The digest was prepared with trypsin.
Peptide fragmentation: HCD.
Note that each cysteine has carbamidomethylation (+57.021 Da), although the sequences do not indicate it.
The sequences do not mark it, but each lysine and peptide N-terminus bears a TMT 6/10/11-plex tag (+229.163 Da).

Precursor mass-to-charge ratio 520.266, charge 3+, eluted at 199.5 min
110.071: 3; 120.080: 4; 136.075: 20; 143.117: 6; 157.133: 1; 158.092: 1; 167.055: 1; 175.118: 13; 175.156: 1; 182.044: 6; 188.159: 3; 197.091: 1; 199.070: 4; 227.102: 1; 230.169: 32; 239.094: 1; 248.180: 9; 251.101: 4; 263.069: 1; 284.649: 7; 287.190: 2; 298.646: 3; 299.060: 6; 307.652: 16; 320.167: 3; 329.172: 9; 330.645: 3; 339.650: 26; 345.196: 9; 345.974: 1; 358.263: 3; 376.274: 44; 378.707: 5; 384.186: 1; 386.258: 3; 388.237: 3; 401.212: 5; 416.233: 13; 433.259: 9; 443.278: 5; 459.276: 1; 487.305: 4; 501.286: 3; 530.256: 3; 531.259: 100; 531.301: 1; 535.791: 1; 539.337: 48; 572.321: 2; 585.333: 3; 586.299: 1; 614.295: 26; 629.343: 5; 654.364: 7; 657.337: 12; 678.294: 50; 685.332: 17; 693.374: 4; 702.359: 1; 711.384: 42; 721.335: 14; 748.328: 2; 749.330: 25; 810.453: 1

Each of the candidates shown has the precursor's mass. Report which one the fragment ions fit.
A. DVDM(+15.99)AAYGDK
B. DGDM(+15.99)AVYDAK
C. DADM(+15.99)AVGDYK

Choice C (DADM(+15.99)AVGDYK). Matched ions (b and y): 3 for A, 2 for B and 10 for C.

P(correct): 99%
Marked peaks: {"immonium Y": 136.075, "intact tag": 230.169, "internal DM(+15.99)": 263.069, "b1": 345.196, "y1-H2O": 358.263, "y1": 376.274, "a2": 388.237, "b2": 416.233, "b3": 531.259, "y2": 539.337, "b4-CH4SO": 614.295, "y3": 654.364, "b4": 678.294, "b5-CH4SO": 685.332, "y4-H2O": 693.374, "y4": 711.384, "a5": 721.335, "b5": 749.330, "y5": 810.453}